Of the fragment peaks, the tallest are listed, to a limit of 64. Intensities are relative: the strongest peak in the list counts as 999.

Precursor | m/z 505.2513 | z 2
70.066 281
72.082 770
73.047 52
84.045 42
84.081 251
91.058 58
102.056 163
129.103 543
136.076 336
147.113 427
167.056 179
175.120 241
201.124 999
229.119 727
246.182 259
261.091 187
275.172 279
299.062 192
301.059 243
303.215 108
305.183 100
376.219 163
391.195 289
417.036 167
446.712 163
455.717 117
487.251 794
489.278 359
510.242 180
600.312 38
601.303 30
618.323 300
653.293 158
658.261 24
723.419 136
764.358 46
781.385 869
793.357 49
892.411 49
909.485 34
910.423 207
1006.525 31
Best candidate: VEYEGERK
Confidence: 99%
PTMs: none
Chemical formula: C43H68N12O16
Monoisotopic mass: 1008.4876 Da
Matched intensity: 64%
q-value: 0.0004
Annotated peaks: 147.113: y1 +K | 303.215: y2 +R | 489.278: y4 +GE | 618.323: y5 +E | 781.385: y6 +Y | 391.195: y6^2 | 910.423: y7 +E | 455.717: y7^2 | 229.119: b2 +VE | 129.103: y1-H2O | 600.312: y5-H2O | 764.358: y6-NH3 | 892.411: y7-H2O | 446.712: y7-H2O^2 | 201.124: a2 | 72.082: imm(V) | 84.045: imm(E-H2O) | 84.081: imm(K-NH3) | 102.056: imm(E) | 136.076: imm(Y)
Further peaks fit a co-eluting peptide: RDTHPGEPEKPPR, 3+, precursor 505.93. Ions: 175.120: y1 | 510.242: b4 | 723.419: y6 | 793.357: b7 | 909.485: y8

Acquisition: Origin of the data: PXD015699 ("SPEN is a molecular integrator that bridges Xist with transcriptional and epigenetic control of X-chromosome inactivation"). This sample is of Mus musculus origin. Sample details: material: nuclear extract; extract: GFP-trap immunoprecipitate. Proteins were digested with trypsin. MS instrument: Q Exactive HF-X | fragmentation: HCD.